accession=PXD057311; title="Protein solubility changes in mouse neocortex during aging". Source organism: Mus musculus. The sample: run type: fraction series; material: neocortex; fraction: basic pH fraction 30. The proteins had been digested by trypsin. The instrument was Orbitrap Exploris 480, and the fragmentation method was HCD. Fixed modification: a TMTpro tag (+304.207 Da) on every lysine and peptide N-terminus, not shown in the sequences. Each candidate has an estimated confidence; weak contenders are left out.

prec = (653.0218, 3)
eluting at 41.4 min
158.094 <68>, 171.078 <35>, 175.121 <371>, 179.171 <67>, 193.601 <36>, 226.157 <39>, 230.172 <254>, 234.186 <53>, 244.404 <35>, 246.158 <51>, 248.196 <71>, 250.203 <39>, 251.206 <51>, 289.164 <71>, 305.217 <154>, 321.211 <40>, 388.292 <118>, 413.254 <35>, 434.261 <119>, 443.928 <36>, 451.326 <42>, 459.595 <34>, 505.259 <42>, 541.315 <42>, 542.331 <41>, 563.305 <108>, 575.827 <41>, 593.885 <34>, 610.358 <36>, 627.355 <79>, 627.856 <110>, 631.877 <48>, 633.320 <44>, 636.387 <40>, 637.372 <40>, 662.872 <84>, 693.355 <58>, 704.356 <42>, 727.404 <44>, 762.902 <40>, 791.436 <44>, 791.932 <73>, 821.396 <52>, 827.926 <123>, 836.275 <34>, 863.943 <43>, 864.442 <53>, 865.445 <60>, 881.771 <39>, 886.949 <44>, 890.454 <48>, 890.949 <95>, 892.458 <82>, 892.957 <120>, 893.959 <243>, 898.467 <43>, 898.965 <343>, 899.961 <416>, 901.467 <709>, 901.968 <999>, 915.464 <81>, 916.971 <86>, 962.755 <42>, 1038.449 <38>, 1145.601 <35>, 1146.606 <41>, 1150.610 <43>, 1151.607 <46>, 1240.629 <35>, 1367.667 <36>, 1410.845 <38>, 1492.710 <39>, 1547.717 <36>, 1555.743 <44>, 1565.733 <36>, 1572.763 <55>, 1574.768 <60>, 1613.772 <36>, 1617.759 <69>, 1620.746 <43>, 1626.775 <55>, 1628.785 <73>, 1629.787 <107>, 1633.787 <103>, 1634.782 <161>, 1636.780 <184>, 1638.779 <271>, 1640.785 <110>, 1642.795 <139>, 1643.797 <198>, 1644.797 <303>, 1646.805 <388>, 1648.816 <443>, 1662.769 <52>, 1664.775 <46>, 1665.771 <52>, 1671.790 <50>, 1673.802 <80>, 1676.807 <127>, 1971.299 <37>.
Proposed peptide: EEEEKAQQMAR (confidence 0.90)
Modifications: only the fixed ones; Mass error: +10.4 ppm; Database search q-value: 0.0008; Species: Mus musculus; Precursor neutral mass: 1956.044 Da; Order taken from the database: Q8-M9
Matched peaks: y1+ 175.12, tag ion 305.22, b1+ 434.26, b5++ iso1 627.86, b2+ 563.31, b6++ 662.87, b5++ 627.36, y1-NH3+ 158.09, b4+ 821.40, y2+ 246.16, y5+ 633.32, y4+ 505.26, y6+ 704.36